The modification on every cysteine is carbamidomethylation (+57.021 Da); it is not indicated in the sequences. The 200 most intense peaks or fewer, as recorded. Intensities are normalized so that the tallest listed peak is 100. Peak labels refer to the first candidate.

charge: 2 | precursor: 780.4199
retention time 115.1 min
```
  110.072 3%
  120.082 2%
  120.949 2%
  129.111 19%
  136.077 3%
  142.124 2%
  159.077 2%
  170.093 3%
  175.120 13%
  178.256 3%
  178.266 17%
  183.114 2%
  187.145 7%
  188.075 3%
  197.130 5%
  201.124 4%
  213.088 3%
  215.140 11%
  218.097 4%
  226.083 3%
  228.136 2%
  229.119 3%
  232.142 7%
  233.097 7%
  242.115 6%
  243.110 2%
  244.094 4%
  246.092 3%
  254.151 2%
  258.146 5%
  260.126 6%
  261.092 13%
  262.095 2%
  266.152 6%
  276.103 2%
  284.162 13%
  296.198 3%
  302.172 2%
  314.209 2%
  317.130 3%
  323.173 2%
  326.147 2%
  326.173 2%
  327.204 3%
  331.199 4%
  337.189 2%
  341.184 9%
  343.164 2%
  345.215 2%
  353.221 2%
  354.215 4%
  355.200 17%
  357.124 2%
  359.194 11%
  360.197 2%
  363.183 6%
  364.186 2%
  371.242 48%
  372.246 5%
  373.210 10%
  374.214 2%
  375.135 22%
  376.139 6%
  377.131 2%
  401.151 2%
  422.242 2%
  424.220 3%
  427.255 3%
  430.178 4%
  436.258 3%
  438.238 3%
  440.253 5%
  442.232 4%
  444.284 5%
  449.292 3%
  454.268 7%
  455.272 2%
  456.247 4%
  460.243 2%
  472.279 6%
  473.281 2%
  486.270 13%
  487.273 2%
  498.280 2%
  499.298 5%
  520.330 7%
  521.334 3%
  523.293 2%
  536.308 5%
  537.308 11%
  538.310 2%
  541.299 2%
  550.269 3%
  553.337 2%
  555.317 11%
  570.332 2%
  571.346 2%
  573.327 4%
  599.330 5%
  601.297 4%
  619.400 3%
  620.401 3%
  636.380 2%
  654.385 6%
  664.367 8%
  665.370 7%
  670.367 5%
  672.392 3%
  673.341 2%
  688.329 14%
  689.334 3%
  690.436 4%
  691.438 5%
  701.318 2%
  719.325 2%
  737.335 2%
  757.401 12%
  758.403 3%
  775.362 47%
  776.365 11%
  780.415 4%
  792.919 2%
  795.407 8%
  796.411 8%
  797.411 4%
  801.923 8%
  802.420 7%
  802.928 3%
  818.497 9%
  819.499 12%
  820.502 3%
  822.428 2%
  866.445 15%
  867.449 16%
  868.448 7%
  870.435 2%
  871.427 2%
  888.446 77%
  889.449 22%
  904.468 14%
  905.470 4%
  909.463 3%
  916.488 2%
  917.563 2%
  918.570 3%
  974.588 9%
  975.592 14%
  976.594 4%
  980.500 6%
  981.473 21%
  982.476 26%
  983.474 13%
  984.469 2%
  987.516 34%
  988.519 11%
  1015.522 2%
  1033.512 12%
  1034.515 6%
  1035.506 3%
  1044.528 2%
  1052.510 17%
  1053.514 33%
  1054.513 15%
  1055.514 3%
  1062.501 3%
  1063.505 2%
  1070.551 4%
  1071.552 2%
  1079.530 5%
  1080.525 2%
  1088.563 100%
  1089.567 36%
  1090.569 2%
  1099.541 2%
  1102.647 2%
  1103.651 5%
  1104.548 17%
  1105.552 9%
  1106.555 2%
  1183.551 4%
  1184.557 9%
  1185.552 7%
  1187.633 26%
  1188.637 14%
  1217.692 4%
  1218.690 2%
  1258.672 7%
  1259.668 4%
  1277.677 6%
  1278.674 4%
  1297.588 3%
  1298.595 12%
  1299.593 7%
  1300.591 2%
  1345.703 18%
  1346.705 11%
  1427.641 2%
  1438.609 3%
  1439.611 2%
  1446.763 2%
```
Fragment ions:
internal SA: 159.077
y1: 175.120
internal VT-H2O: 183.114
a2: 187.145
b2-H2O: 197.130
internal VT: 201.124
internal DP: 213.088
b2: 215.140
internal TSA-H2O: 242.115
internal SAV: 258.146
internal TSA: 260.126
b3-H2O: 284.162
internal TVL-H2O: 296.198
b3: 302.172
internal TVL: 314.209
a4: 345.215
y3-NH3: 354.215
b4-H2O: 355.200
internal TSAV: 359.194
internal TSAV iso1: 360.197
y3: 371.242
y3 iso1: 372.246
b4: 373.210
b4 iso1: 374.214
a5: 444.284
b5-H2O: 454.268
b5-H2O iso1: 455.272
b5: 472.279
b5 iso1: 473.281
y4: 486.270
y4 iso1: 487.273
b6-H2O: 555.317
b6: 573.327
y5: 601.297
b7-H2O: 654.385
b7: 672.392
y6: 688.329
y6 iso1: 689.334
y7: 775.362
y7 iso1: 776.365
y8-H2O: 870.435
y8-NH3: 871.427
y8: 888.446
y8 iso1: 889.449
y9: 987.516
y9 iso1: 988.519
y10-H2O: 1070.551
y10-H2O iso1: 1071.552
y10: 1088.563
y10 iso1: 1089.567
y10 iso2: 1090.569
y11: 1187.633
y11 iso1: 1188.637
y12: 1258.672
y12 iso1: 1259.668
y13: 1345.703
y13 iso1: 1346.705
y14: 1446.763
What it could be:
* LTSAVTVLSSDDPVR | 99%
Mods: none | Monoisotopic mass: 1558.8203 Da | Precursor mass error: +3.2 ppm | Cleavages seen: 13 of 14 | From protein: Probable oxidoreductase protein (RHE_CH03117, Q2K5K3) | Location: 76-90 | Taxon: Rhizobium etli

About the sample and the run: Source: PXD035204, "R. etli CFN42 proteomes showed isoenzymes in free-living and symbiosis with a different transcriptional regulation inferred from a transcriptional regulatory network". The sample was sourced from Rhizobium etli CFN 42. Sample conditions: strain: CFN42; material: bacteroids from root nodules; setting: symbiosis with Phaseolus vulgaris; time: 18 days post-inoculation. Proteolysis: trypsin. The spectra come from LTQ, and fragmentation was by HCD.